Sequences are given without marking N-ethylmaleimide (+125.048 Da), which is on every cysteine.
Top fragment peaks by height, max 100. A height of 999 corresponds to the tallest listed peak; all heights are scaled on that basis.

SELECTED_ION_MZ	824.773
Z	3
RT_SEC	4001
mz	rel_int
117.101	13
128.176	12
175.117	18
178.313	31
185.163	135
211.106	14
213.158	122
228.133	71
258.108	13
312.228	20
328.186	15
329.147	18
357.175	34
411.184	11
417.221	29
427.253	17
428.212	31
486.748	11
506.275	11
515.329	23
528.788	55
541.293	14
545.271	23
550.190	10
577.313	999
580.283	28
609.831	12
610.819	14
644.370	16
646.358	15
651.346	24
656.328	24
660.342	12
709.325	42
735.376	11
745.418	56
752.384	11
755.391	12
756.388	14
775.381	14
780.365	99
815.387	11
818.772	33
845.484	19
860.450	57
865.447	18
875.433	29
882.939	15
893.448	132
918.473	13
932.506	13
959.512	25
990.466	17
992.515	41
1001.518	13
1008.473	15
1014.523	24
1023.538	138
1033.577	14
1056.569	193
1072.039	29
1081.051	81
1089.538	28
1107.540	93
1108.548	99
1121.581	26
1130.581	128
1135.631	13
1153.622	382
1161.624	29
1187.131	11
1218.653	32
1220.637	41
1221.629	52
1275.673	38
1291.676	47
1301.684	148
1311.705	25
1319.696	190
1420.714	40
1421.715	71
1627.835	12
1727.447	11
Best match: VLVDPLAHSTQGTPPVDTELVQR (99%)
Modified residues: none; Molecular formula: C108H178N30O36; Theoretical neutral mass: 2471.3020 Da; Share of listed intensity explained: 72%; Precursor neutral mass: 2471.297 Da; Cleavage: one end was not made by the enzyme; Stretches of unproven order: P5-L6, L20-Q22
Fragment assignments: 175.117 -> y1 | 185.163 -> a2 | 213.158 -> b2 | 228.133 -> internal VQ | 312.228 -> b3 | 328.186 -> internal LVD | 427.253 -> b4 | 506.275 -> internal PLAHS | 515.329 -> y4 | 528.788 -> y9(2+) | 577.313 -> y10(2+) | 609.831 -> b12(2+) | 644.370 -> y5 | 651.346 -> b13-18(2+) | 660.342 -> b13(2+) | 745.418 -> y6 | 818.772 -> prec-18(3+) | 845.484 -> b8 | 860.450 -> y7 | 882.939 -> y16(2+) | 918.473 -> y17(2+) | 932.506 -> b9 | 959.512 -> y8 | 1014.523 -> y19-18(2+) | 1023.538 -> y19(2+) | 1033.577 -> b10 | 1056.569 -> y9 | 1072.039 -> y20-18(2+) | 1081.051 -> y20(2+) | 1121.581 -> y21-18(2+) | 1130.581 -> y21(2+) | 1135.631 -> y10-18 | 1153.622 -> y10 | 1161.624 -> b11 | 1187.131 -> y22(2+) | 1218.653 -> b12 | 1301.684 -> b13-18 | 1311.705 -> y12 | 1319.696 -> b13 | 1421.715 -> y13-18 | 1627.835 -> y15

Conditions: The study covers Yarrowia lipolytica and Rhodotorula toruloides. The sample: strain: IFO0880; material: cells; method: label-free data-dependent acquisition, Orbitrap Fusion Lumos. The digesting enzyme was trypsin. The data were collected using HCD fragmentation.